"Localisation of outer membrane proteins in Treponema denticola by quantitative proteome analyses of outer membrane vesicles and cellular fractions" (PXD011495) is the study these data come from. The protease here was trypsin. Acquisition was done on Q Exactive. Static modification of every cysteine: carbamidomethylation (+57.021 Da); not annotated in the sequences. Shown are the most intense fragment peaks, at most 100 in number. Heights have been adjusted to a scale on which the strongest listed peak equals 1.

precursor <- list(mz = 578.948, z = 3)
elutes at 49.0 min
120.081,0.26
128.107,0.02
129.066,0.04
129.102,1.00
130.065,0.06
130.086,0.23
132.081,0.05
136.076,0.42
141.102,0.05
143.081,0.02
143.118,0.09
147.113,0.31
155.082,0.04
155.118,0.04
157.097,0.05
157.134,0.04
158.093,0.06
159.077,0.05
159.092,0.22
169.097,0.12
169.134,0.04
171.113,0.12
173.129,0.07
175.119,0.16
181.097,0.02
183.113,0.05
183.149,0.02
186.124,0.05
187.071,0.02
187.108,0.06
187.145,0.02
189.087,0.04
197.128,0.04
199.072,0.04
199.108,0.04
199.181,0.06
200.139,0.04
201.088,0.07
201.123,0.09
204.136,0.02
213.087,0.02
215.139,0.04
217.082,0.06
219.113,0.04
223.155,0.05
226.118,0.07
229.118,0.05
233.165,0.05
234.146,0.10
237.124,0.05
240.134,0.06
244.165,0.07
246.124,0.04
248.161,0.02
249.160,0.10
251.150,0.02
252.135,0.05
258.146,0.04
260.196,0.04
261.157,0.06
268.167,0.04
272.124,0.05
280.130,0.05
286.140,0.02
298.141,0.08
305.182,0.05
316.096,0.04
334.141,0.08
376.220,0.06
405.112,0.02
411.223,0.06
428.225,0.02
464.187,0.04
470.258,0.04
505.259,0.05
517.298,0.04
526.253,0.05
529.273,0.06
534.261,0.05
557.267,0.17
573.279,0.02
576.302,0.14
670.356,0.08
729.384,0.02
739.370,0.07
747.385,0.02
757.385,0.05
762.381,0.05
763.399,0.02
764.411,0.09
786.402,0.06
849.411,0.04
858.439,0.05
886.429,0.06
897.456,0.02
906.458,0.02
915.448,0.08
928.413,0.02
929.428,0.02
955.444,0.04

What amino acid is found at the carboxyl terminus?
Lysine, K.

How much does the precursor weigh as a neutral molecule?
1733.822 Da, calculated as (m/z − 1.00728) × 3.

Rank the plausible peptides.
ARAEELSESWAEAASK (confidence 99%)

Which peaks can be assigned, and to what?
* 129.102 = y1-H2O
* 130.086 = y1-NH3
* 147.113 = y1
* 159.092 = imm W
* 234.146 = y2
* 272.124 = AEA internal
* 305.182 = y3
* 376.220 = y4
* 428.225 = b4
* 505.259 = y5
* 529.273 = a5
* 557.267 = b5
* 573.279 = parent-NH3+++
* 576.302 = y6
* 670.356 = b6
* 739.370 = b7-H2O
* 757.385 = b7
* 762.381 = y7
* 849.411 = y8
* 858.439 = a8
* 886.429 = b8
* 955.444 = b9-H2O

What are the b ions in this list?
b4, b5, b6, b7 and b8.